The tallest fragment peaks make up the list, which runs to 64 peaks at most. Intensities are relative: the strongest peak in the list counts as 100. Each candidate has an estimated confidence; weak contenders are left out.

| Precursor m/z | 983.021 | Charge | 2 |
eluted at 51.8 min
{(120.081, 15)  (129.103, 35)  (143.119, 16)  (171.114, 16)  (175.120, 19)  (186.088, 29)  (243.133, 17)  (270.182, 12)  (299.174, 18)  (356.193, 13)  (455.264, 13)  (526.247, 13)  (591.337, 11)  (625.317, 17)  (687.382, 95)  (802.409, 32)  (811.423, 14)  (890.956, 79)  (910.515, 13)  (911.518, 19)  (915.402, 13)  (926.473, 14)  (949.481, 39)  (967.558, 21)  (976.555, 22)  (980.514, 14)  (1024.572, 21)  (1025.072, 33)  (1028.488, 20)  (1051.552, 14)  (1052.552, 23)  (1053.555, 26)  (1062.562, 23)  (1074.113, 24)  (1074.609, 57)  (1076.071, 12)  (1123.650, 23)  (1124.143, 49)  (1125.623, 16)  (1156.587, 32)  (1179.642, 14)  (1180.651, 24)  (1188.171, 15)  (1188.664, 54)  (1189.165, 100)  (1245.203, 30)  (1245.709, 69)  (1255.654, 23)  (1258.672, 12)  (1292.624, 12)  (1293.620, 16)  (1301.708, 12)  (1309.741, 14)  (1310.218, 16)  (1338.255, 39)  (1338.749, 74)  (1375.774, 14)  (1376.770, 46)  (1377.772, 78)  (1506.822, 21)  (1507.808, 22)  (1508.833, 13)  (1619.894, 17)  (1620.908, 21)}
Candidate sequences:
- LAPEDALVKLDEFFMAR	90%
Formula: C90H141N21O26S
Share of listed intensity explained: 13%
Source protein: Glycine--tRNA ligase beta subunit (glyS, Q72AU3)
Ion assignments:
{(120.081, 15) [imm. F]  (129.103, 35) [unknown]  (143.119, 16) [unknown]  (171.114, 16) [unknown]  (175.120, 19) [y1]  (186.088, 29) [unknown]  (243.133, 17) [unknown]  (270.182, 12) [unknown]  (299.174, 18) [unknown]  (356.193, 13) [unknown]  (455.264, 13) [unknown]  (526.247, 13) [b5]  (591.337, 11) [unknown]  (625.317, 17) [unknown]  (687.382, 95) [unknown]  (802.409, 32) [unknown]  (811.423, 14) [unknown]  (890.956, 79) [y15^2+]  (910.515, 13) [unknown]  (911.518, 19) [unknown]  (915.402, 13) [y7]  (926.473, 14) [y16^2+]  (949.481, 39) [unknown]  (967.558, 21) [unknown]  (976.555, 22) [unknown]  (980.514, 14) [unknown]  (1024.572, 21) [unknown]  (1025.072, 33) [unknown]  (1028.488, 20) [y8]  (1051.552, 14) [unknown]  (1052.552, 23) [unknown]  (1053.555, 26) [unknown]  (1062.562, 23) [unknown]  (1074.113, 24) [unknown]  (1074.609, 57) [unknown]  (1076.071, 12) [unknown]  (1123.650, 23) [unknown]  (1124.143, 49) [unknown]  (1125.623, 16) [unknown]  (1156.587, 32) [y9]  (1179.642, 14) [unknown]  (1180.651, 24) [unknown]  (1188.171, 15) [unknown]  (1188.664, 54) [unknown]  (1189.165, 100) [unknown]  (1245.203, 30) [unknown]  (1245.709, 69) [unknown]  (1255.654, 23) [y10]  (1258.672, 12) [unknown]  (1292.624, 12) [unknown]  (1293.620, 16) [unknown]  (1301.708, 12) [unknown]  (1309.741, 14) [unknown]  (1310.218, 16) [unknown]  (1338.255, 39) [unknown]  (1338.749, 74) [unknown]  (1375.774, 14) [unknown]  (1376.770, 46) [unknown]  (1377.772, 78) [unknown]  (1506.822, 21) [unknown]  (1507.808, 22) [unknown]  (1508.833, 13) [unknown]  (1619.894, 17) [unknown]  (1620.908, 21) [unknown]}

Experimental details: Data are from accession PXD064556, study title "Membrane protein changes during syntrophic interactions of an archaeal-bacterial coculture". Organisms in this study: Nitratidesulfovibrio vulgaris str. Hildenborough and Methanococcus maripaludis S2. Experimental condition: material: whole cells; medium: CCMA medium, anaerobic, 37 °C; time: stationary phase. The proteins were cleaved with trypsin. Instrument: Orbitrap Exploris 480, HCD.